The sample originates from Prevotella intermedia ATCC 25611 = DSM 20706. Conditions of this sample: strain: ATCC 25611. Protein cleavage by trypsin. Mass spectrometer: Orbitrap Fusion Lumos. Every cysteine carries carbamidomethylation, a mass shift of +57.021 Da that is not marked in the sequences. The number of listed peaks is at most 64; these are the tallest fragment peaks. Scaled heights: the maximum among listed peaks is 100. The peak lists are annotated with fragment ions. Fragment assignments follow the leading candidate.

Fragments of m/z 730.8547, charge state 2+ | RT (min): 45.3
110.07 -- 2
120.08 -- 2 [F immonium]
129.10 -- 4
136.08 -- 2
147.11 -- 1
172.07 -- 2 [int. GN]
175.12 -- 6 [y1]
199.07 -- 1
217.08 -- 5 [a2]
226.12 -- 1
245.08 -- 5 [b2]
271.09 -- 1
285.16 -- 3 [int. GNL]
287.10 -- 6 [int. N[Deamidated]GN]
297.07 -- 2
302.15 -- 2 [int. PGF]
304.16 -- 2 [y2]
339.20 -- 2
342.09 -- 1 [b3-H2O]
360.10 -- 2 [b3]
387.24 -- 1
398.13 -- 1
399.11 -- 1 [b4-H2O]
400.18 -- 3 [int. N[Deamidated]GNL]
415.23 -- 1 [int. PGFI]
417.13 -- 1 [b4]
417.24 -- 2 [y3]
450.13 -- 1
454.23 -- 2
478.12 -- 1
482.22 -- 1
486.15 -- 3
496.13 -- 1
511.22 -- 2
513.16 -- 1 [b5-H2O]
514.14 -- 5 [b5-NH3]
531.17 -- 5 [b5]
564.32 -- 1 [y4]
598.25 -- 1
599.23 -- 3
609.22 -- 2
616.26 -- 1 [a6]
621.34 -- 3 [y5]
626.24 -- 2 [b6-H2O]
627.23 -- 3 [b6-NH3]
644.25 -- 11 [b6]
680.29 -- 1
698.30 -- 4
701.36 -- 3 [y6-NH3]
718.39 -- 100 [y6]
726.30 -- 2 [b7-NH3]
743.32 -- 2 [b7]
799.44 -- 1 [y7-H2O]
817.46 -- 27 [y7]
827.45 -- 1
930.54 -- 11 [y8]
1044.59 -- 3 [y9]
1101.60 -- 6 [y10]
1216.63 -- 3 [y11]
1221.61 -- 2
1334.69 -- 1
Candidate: DEN[Deamidated]GNLVPGFIER
Match probability: 0.99
Mods: deamidation on N3
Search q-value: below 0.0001
Observed mass: 1459.695 Da
Order not shown by the fragments: D1-E2